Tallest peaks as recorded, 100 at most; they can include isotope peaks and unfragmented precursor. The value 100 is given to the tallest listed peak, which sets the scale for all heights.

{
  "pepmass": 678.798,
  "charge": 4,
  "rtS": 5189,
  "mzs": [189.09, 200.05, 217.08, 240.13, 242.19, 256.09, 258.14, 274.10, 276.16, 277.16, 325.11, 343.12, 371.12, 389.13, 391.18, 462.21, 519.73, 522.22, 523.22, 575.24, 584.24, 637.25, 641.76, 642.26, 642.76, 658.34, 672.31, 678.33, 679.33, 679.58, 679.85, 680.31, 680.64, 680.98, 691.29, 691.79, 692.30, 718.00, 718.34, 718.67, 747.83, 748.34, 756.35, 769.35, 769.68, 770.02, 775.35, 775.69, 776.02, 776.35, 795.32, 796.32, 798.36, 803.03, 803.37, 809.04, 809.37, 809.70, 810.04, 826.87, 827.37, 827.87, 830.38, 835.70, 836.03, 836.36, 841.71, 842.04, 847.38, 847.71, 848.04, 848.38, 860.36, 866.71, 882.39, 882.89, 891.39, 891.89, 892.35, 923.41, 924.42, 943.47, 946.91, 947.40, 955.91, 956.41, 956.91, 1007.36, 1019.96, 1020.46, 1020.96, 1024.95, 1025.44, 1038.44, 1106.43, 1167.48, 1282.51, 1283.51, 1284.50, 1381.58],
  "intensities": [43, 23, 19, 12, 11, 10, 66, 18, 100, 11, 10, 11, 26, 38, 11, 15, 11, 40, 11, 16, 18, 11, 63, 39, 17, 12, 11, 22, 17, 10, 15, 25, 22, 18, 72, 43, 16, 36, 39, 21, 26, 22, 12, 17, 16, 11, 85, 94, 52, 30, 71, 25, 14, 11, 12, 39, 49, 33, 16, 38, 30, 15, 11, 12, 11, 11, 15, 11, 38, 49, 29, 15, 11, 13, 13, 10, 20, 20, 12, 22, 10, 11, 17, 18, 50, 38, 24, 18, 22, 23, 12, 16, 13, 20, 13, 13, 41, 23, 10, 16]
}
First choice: DGN[Deamidated]TGDIKEEGTLVDEDKGTDMDEK
Estimated probability: 90%
Modified residues: deamidation on N3
Share of listed intensity explained: 82%
Cleavages seen: 21 of 24
Neutral mass: 2711.163 Da
Order not fixed by the main ion series: D1-G2, G19-T20, E24-K25
Ion assignments:
- internal-N[Deamidated]T-CO, 189.09
- internal-N[Deamidated]T, 217.08
- internal-IK, 242.19
- internal-GN[Deamidated]T-H2O, 256.09
- y2-H2O, 258.14
- internal-GN[Deamidated]T, 274.10
- y2, 276.16
- y2 M+1, 277.16
- b4-H2O, 371.12
- b4, 389.13
- y3, 391.18
- y8^2, 462.21
- y9^2, 519.73
- y4, 522.22
- y4 M+1, 523.22
- y10-H2O^2, 575.24
- y10^2, 584.24
- y5, 637.25
- y11^2, 641.76
- y11^2 M+1, 642.26
- y11^2 M+2, 642.76
- y12^2, 691.29
- y12^2 M+1, 691.79
- y12^2 M+2, 692.30
- y19^3, 718.00
- y19^3 M+1, 718.34
- y19^3 M+2, 718.67
- y13^2, 747.83
- y13^2 M+1, 748.34
- y20^3, 756.35
- y21^3, 775.35
- y21^3 M+1, 775.69
- y21^3 M+2, 776.02
- y21^3 M+3, 776.35
- y7, 795.32
- y7 M+1, 796.32
- y14^2, 798.36
- y22^3, 809.04
- y22^3 M+1, 809.37
- y22^3 M+2, 809.70
- y22^3 M+3, 810.04
- y15^2, 826.87
- y15^2 M+1, 827.37
- y15^2 M+2, 827.87
- y23^3, 847.38
- y23^3 M+1, 847.71
- y23^3 M+2, 848.04
- y23^3 M+3, 848.38
- y16-H2O^2, 882.39
- y16-H2O^2 M+1, 882.89
- y16^2, 891.39
- y16^2 M+1, 891.89
- y8, 923.41
- y8 M+1, 924.42
- y17-H2O^2, 946.91
- y17-H2O^2 M+1, 947.40
- y17^2, 955.91
- y17^2 M+1, 956.41
- y17^2 M+2, 956.91
- y18^2, 1019.96
- y18^2 M+1, 1020.46
- y18^2 M+2, 1020.96
- y9, 1038.44
- y10, 1167.48
- y11, 1282.51
- y11 M+1, 1283.51
- y11 M+2, 1284.50
- y12, 1381.58

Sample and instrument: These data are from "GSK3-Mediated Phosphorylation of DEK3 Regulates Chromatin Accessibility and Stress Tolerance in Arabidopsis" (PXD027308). The sample was sourced from Arabidopsis thaliana. The sample: material: seedling nuclei; time: 10 days old; genotype: DEK3 T313D-GFP (phospho-mimic); treatment: GFP immunoprecipitation; extract: anti-GFP pull-down of cross-linked nuclear extract. Digestion: trypsin. MS2 spectra: HCD, acquired on Q Exactive.